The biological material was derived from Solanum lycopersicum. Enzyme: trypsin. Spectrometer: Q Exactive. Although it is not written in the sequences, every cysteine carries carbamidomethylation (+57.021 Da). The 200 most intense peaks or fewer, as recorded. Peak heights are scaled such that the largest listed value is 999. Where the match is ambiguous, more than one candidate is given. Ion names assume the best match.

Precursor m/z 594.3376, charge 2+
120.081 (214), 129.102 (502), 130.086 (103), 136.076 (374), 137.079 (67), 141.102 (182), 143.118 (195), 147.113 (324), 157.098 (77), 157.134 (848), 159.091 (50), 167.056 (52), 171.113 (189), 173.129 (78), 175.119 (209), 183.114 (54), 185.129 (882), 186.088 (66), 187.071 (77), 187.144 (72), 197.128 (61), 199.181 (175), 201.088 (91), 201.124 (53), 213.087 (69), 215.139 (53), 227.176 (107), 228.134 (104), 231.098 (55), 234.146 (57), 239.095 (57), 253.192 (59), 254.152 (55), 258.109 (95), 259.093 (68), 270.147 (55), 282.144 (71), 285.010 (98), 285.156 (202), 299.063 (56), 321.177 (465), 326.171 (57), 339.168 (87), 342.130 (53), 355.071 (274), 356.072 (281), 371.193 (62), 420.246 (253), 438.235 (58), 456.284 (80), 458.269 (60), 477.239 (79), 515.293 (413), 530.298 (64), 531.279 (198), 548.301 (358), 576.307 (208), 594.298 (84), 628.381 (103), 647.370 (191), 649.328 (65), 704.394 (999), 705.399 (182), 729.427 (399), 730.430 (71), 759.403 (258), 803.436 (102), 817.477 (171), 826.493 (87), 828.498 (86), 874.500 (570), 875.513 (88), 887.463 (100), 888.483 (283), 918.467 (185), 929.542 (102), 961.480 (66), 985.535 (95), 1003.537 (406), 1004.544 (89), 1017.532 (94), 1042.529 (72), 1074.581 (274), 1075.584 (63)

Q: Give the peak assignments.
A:
y7: 704.394
b2: 185.129
a2: 157.134
y9: 874.500
y1-H2O: 129.102
y3: 321.177
y10: 1003.537
y5: 548.301
y1: 147.113
y11: 1074.581
y4: 420.246
int. GVQ: 285.156
y5-NH3: 531.279
int. GL-CO: 143.118
y6: 647.370
int. GL: 171.113
y7 M+1: 705.399
y8: 817.477
int. VQ: 228.134
y1-NH3: 130.086
y10-H2O: 985.535
int. AEG: 258.109
int. AE: 201.088
y10 M+1: 1004.544
int. GV: 157.098
int. EG: 187.071
y5-H2O: 530.298
y11 M+1: 1075.584
b4: 371.193
y2: 234.146

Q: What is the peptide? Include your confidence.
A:
- LAEGLGVQVSSK: 99%
Likely interfering peptide: EETVTLGPSVR/2 at m/z 594.32, with y1 175.119, b2 259.093, y4 458.269, y5 515.293, y6 628.381, y7 729.427, y8 828.498, y9 929.542